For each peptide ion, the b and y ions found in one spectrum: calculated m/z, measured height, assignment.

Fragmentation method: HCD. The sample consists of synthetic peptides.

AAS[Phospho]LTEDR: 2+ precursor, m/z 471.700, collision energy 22
520.236 / 100 [y4]
800.319 / 65 [y6]
143.081 / 41 [b2]
633.320 / 32 [y5]
419.188 / 30 [y3]
310.080 / 21 [b3]
436.181 / 14 [y7^2]
290.146 / 13 [y2]
175.119 / 9 [y1]
524.212 / 3 [b5]
400.663 / 2 [y6^2]

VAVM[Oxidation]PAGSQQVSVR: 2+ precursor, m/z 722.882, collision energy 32
1028.548 / 100 [y10]
270.181 / 38 [b3]
514.778 / 23 [y10^2]
171.113 / 18 [b2]
860.458 / 15 [y8]
417.217 / 14 [b4]
588.296 / 8 [y11^2]
361.219 / 7 [y3]
931.496 / 7 [y9]
175.119 / 4 [y1]
803.437 / 4 [y7]
1175.584 / 4 [y11]
460.288 / 3 [y4]
716.405 / 3 [y6]
274.187 / 1 [y2]

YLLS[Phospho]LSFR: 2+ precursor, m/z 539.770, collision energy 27
277.155 / 100 [b2]
802.386 / 51 [y6]
689.302 / 47 [y5]
522.303 / 44 [y4]
175.119 / 26 [y1]
915.470 / 21 [y7]
390.239 / 19 [b3]
401.697 / 17 [y6^2]

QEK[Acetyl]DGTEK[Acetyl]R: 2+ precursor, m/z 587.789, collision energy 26
747.363 / 100 [y6]
632.336 / 72 [y5]
917.469 / 40 [y7]
459.238 / 37 [y7^2]
345.224 / 31 [y2]
474.267 / 26 [y3]
175.119 / 18 [y1]
258.108 / 18 [b2]
575.315 / 16 [y4]
428.214 / 10 [b3]
1046.511 / 6 [y8]

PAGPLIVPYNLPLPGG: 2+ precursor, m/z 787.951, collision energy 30
230.114 / 100 [y3]
648.408 / 29 [b7]
549.340 / 19 [b6]
1135.651 / 10 [b11]
436.255 / 9 [b5]
440.250 / 9 [y5]
1345.788 / 8 [b13]
1022.567 / 7 [b10]
927.493 / 5 [y9]
553.334 / 2 [y6]
908.524 / 2 [b9]
1026.562 / 2 [y10]
226.119 / 1 [b3]
343.198 / 1 [y4]

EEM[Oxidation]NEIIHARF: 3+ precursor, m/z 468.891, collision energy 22
500.272 / 100 [y8^2]
573.790 / 58 [y9^2]
378.729 / 45 [y6^2]
443.251 / 34 [y7^2]
530.283 / 21 [y4]
322.187 / 16 [y2]
166.086 / 12 [y1]
265.645 / 12 [y4^2]
643.367 / 12 [y5]
393.224 / 8 [y3]
259.092 / 5 [b2]
638.311 / 4 [y10^2]
756.452 / 4 [y6]
649.213 / 2 [b5]

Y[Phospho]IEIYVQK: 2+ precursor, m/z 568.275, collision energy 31
779.430 / 100 [y6]
537.303 / 63 [y4]
357.121 / 51 [b2]
650.387 / 42 [y5]
275.171 / 31 [y2]
374.240 / 28 [y3]
486.164 / 20 [b3]
147.113 / 14 [y1]
599.248 / 6 [b4]
892.514 / 6 [y7]